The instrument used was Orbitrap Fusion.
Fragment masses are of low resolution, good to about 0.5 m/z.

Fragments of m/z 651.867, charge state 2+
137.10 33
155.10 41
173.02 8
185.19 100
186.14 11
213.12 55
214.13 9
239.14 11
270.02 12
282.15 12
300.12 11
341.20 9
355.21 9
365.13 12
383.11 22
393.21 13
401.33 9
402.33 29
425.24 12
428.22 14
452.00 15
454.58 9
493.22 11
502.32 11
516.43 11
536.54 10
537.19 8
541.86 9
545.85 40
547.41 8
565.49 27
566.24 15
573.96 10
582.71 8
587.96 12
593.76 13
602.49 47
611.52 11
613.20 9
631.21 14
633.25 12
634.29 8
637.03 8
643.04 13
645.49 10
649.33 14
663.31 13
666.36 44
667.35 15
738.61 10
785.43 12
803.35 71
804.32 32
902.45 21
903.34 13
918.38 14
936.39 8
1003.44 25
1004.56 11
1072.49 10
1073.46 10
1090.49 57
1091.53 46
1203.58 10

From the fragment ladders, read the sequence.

With m/z 651.867 and charge 2+, the precursor has a neutral mass of 1301.719 Da.

Reading the y ions from the C-terminus, with water plus a proton (19.018) as the start:
y? 155.10: +136.08 = an unassigned stretch
y? 341.20: +186.10 = possibly W, or A + D, or E + G, or S + V (order not shown)
y? 428.22: +87.02 = S
y? 666.36: +238.14 = possibly H + T (order not shown)
y? 803.35: +136.99 = H
y? 902.45: +99.10 = V
y? 1003.44: +100.99 = T
y? 1090.49: +87.05 = S
y? 1203.58: +113.09 = L/I
Taking the last y ion from MH+ leaves 99.15 = V

From the N-terminus, the b series, with one proton (1.007) as its origin:
b2 213.12: +212.11 = possibly D + P, or L/I + V (order not shown)
b3 300.12: +87.00 = S
b4 401.33: +101.21 = T

What the steps support is VLSTVH[238.14]S[186.10][136.08]; they leave the rest open. Leu and Ile weigh the same, so both are written L.

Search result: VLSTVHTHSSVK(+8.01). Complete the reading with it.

- TH: calculated 238.107, observed 238.14
- SV: calculated 186.100, observed 186.10
- K(+8.01): calculated 136.109, observed 136.08
Its calculated mass is 1301.718 Da, and the precursor gives 1301.719.

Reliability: secure
Assignments: 137.10: y1-H2O; 155.10: y1; 185.19: a2; 213.12: b2; 282.15: b3-H2O; 300.12: b3; 341.20: y3; 383.11: b4-H2O; 401.33: b4; 402.33: y7++; 428.22: y4; 452.00: y8++; 502.32: y9++; 545.85: y10++; 602.49: y11++; 643.04: parent-H2O++; 649.33: y6-NH3; 666.36: y6; 667.35: y6 13C; 803.35: y7; 804.32: y7 13C; 902.45: y8; 903.34: y8 13C; 1003.44: y9; 1004.56: y9 13C; 1072.49: y10-H2O; 1090.49: y10; 1091.53: y10 13C; 1203.58: y11